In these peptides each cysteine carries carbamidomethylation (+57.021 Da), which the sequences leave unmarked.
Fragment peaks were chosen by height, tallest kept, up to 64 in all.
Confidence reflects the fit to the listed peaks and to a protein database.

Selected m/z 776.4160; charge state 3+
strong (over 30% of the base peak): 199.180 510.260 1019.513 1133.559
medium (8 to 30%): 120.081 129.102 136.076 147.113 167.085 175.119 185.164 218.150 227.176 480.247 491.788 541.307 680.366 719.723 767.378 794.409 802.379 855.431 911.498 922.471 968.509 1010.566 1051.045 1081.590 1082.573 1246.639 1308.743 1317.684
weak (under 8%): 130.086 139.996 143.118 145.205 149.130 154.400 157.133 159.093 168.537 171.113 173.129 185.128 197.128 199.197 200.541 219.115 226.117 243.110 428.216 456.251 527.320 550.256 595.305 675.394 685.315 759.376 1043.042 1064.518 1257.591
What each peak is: 147.113 (y1), 218.150 (y2), 480.247 (y4), 680.366 (y6), 794.409 (y7), 922.471 (y8), 1019.513 (y9), 510.260 (y9²⁺), 1133.559 (y10), 1246.639 (y11), 1317.684 (y12), 1051.045 (y20²⁺), 227.176 (b2), 541.307 (b6), 911.498 (b9), 456.251 (b9²⁺), 1010.566 (b10), 1081.590 (b11), 1308.743 (b13), 129.102 (y1-H2O), 130.086 (y1-NH3), 1082.573 (b21-NH3²⁺), 199.180 (a2), 143.118 (int(IG-CO)), 157.133 (int(AL-CO)), 171.113 (int(IG)), 185.128 (int(AL)), 243.110 (int(NQ)), 120.081 (immonium F)
Matches:
  LIGDAAKNQVALNPQNTVFDAK: firm, 99%
Mods: none
Theoretical neutral mass: 2326.2281 Da
Mass error: -0.8 ppm
Share of listed intensity explained: 69%
Cleavages seen: 13 of 21
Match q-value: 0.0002
Protein match: Heat shock 70 kDa protein 1A (HSPA1A, P0DMV8)
Precursor neutral mass: 2326.226 Da

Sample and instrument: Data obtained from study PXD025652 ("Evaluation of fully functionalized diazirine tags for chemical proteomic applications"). The sample derives from Homo sapiens. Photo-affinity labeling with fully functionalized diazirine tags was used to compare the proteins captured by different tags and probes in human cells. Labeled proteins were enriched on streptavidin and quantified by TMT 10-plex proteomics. Protein digestion was performed with trypsin. The instrument in this experiment was Orbitrap Fusion Lumos; ions were fragmented by HCD.